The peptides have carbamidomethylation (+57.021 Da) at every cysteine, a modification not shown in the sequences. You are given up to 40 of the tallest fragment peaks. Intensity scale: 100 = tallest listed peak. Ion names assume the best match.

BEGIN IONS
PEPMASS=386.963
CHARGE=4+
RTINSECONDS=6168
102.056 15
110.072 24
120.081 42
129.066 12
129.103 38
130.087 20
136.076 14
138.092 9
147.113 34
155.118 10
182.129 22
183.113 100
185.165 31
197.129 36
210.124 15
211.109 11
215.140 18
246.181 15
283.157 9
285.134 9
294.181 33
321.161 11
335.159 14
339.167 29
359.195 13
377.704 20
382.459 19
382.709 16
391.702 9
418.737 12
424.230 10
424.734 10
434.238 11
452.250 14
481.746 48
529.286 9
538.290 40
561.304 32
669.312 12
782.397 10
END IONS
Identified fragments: 147.113: y(1)+, 294.181: y(2)+, 424.230: y(6)++, 283.157: y(6)+++, 481.746: y(7)++, 538.290: y(8)++, 359.195: y(8)+++, 129.103: y(1)-H2O+, 130.087: y(1)-NH3+, 210.124: b(2)-H2O+, 211.109: b(2)-NH3+, 339.167: b(3)-H2O+, 452.250: b(4)-H2O+, 418.737: b(7)-H2O++, 382.459: prec-H2O++++, 382.709: prec-NH3++++, 285.134: internal HF, 102.056: immonium E, 110.072: immonium H, 120.081: immonium F, 136.076: immonium Y, 424.734: y(6)++ iso1
Peptide call: QVEILN[+0.9840]RYPHFK - good
PTMs: deamidation on N6 | Formula: C72H109N19O19 | Share of listed intensity explained: 55% | Bond coverage: 5 of 11 | Protein match: Epoxide hydrolase 1 (EPHX1, P07099) | Location: 106-117 | Protein's organism: Homo sapiens | Measured neutral mass: 1543.823 Da

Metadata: This sample is of Homo sapiens origin. Recorded for this sample: method: Q Exactive, LC-MS/MS. Digestion protease: trypsin. Method used for fragmentation: HCD.